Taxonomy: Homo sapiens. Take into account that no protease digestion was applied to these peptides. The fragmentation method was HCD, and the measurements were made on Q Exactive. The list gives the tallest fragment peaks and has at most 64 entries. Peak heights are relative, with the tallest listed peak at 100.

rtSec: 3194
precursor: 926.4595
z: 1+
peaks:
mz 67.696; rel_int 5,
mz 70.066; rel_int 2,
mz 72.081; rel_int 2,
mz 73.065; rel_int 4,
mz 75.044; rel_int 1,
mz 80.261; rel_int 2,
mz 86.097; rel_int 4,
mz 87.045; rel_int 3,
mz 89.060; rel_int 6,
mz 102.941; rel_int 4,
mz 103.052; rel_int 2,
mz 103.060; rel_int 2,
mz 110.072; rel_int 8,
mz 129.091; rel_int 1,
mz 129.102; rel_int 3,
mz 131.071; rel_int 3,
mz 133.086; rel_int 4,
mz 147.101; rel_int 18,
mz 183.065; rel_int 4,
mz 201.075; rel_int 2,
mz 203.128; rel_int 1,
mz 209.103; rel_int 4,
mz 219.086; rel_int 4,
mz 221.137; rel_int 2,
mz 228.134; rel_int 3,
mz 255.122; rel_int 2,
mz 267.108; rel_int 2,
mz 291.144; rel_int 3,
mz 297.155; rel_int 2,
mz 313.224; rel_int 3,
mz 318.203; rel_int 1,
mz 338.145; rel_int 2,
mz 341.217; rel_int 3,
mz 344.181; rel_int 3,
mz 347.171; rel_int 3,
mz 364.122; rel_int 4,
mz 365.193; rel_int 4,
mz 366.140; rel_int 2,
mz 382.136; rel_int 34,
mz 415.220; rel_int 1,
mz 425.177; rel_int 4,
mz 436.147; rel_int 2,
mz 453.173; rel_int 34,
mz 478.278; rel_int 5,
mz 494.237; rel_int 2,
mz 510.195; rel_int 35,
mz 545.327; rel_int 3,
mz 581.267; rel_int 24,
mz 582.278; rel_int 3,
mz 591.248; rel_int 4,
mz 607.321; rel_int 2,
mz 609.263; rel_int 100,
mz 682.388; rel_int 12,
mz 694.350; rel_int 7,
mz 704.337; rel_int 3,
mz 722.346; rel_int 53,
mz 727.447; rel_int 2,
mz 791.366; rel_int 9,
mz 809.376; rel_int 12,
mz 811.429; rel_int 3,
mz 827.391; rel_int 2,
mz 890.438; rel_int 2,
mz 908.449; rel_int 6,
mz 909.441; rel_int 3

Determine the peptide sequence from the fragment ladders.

Since the precursor at m/z 926.4595 has charge 1+, its neutral mass is 925.452 Da.

y series read C-terminus first; origin at water plus a proton (19.018):
y? 318.203: +299.185 = a gap of unknown composition
y? 545.327: +227.124 = a gap (could be A + R, or L/I + N, or Q + V, in either order)
y? 682.388: +137.061 = H
y? 811.429: +129.041 = E
Last y ion to MH+: 115.03 = D

b-ion ladder, read starting at the N-terminus, from a single proton (1.007):
b? 382.136: +381.129 = a gap of unknown composition
b? 453.173: +71.037 = A
b? 510.195: +57.022 = G
b? 609.263: +99.068 = V
b? 722.346: +113.083 = L/I
b? 809.376: +87.030 = S
Subtracting water and the last b ion from MH+: 99.07 = V

The matching sequence is DEHAGVISV, which has a calculated mass of 925.451 Da. The ladders do not distinguish L from I.

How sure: confident, 99%
Peak labels: {"609.263": "b6", "722.346": "b7", "510.195": "b5", "382.136": "b3", "453.173": "b4", "581.267": "a6", "682.388": "y7", "809.376": "b8", "791.366": "b8-H2O", "110.072": "imm. H", "694.350": "a7", "908.449": "precursor-H2O", "365.193": "int. HAGV", "209.103": "int. HA", "591.248": "b6-H2O", "425.177": "a4", "86.097": "imm. L/I", "341.217": "int. AGVI", "811.429": "y8", "704.337": "b7-H2O", "228.134": "int. AGV", "545.327": "y6", "267.108": "int. EH", "338.145": "int. EHA", "72.081": "imm. V", "318.203": "y3"}